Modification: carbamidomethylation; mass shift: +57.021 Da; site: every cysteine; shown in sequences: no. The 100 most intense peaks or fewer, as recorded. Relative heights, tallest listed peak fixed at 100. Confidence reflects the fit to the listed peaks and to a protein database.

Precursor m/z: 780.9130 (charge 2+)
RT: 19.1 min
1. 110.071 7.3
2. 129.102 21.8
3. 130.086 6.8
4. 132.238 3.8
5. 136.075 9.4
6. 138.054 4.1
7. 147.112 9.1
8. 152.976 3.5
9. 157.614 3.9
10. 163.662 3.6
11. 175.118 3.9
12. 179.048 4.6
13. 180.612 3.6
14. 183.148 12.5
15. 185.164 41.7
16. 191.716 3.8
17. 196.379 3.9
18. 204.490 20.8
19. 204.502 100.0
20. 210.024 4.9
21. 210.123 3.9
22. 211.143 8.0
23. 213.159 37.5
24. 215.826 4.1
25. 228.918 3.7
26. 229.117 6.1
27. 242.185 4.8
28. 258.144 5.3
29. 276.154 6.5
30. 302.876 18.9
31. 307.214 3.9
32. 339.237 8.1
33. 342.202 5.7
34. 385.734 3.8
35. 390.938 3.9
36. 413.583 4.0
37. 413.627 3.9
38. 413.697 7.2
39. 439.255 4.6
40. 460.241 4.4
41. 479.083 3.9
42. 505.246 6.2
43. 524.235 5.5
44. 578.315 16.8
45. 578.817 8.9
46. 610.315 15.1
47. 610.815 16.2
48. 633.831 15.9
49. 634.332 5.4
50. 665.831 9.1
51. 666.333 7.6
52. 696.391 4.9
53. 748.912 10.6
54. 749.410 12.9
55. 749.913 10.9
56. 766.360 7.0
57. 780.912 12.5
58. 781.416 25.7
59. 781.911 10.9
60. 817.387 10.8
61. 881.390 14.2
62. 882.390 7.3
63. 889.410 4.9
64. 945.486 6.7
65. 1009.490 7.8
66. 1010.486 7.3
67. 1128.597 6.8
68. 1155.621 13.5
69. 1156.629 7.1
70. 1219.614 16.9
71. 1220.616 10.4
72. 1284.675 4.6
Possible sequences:
1) IVEPLKDIETM(+15.99)EK: 99%
Mass error: -0.1 ppm
Bonds covered: 9 of 12
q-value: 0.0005
Source protein: Titin (Ttn, A2ASS6)
Residues: 14525-14537
What each peak is: y1+ (147.112), y2+ (276.154), y4+ (524.235), y6+ (766.360), y7+ (881.390), y8+ (1009.490), y8++ (505.246), y10+ (1219.614), y10++ (610.315), b2+ (213.159), b3+ (342.202), b4+ (439.255), y1-H2O+ (129.102), y1-NH3+ (130.086), y2-H2O+ (258.144), y4-CH4SO+ (460.241), y7-CH4SO+ (817.387), y8-CH4SO+ (945.486), y10-CH4SO+ (1155.621), y10-CH4SO++ (578.315), y11-H2O++ (665.831), a2+ (185.164), parent-CH4SO++ (748.912), parent++ (780.912), int. PLK (339.237), int. PLKDIE (696.391), y10-CH4SO++ iso1 (578.817), y10++ iso1 (610.815), y11-H2O++ iso1 (666.333), parent-CH4SO++ iso1 (749.410), parent-CH4SO++ iso2 (749.913), y7+ iso1 (882.390), y8+ iso1 (1010.486), y10-CH4SO+ iso1 (1156.629), y10+ iso1 (1220.616)

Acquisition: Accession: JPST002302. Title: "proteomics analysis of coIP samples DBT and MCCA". Organism(s): Mus musculus. The sample: treatment: anti-MCCA antibody pull-down. Digestion of the proteins employed trypsin. Fragment spectra were generated by HCD and measured on Q Exactive.